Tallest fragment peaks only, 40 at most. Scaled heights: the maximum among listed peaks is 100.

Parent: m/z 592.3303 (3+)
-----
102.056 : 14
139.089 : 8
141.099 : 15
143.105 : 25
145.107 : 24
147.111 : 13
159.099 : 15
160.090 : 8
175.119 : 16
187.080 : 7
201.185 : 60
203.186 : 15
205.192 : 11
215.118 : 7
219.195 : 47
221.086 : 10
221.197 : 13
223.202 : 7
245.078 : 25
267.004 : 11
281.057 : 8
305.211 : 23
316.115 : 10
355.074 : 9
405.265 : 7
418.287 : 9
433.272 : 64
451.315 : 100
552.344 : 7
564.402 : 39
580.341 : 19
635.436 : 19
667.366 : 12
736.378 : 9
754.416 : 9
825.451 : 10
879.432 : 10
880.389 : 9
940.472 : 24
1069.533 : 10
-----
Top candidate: (+304.21)-QFSSADEAALK(+304.21)
Assignment confidence: confident, 99%
Other contenders: n/a
PTMs: an iTRAQ 8-plex tag on the N-terminus and an iTRAQ 8-plex tag on K11
Elemental formula: C64[13C]14H127N19[15N]2O25
Error: -1.8 ppm
Bond coverage: 9 of 10
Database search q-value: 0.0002
Protein match: Methylcrotonoyl-CoA carboxylase beta chain, mitochondrial (MCCC2, Q9HCC0)
Taxon: Homo sapiens
Measured neutral mass: 1773.969 Da
Order not fixed by the main ion series: E7-A8
Fragment ions:
-----
102.056 : 14 "imm E"
139.089 : 8 "unassigned"
141.099 : 15 "unassigned"
143.105 : 25 "unassigned"
145.107 : 24 "unassigned"
147.111 : 13 "unassigned"
159.099 : 15 "unassigned"
160.090 : 8 "unassigned"
175.119 : 16 "unassigned"
187.080 : 7 "unassigned"
201.185 : 60 "unassigned"
203.186 : 15 "unassigned"
205.192 : 11 "unassigned"
215.118 : 7 "unassigned"
219.195 : 47 "unassigned"
221.086 : 10 "unassigned"
221.197 : 13 "unassigned"
223.202 : 7 "unassigned"
245.078 : 25 "unassigned"
267.004 : 11 "unassigned"
281.057 : 8 "unassigned"
305.211 : 23 "tag ion"
316.115 : 10 "int(ADE)"
355.074 : 9 "unassigned"
405.265 : 7 "unassigned"
418.287 : 9 "unassigned"
433.272 : 64 "b1"
451.315 : 100 "y1"
552.344 : 7 "a2"
564.402 : 39 "y2"
580.341 : 19 "b2"
635.436 : 19 "y3"
667.366 : 12 "b3"
736.378 : 9 "unassigned"
754.416 : 9 "b4"
825.451 : 10 "b5"
879.432 : 10 "unassigned"
880.389 : 9 "unassigned"
940.472 : 24 "b6"
1069.533 : 10 "unassigned"
-----

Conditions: Sample from Homo sapiens. Experimental condition: strain: Calu-3; material: cells. The protein sample was treated with trypsin for digestion. The measurements were made on TripleTOF 5600.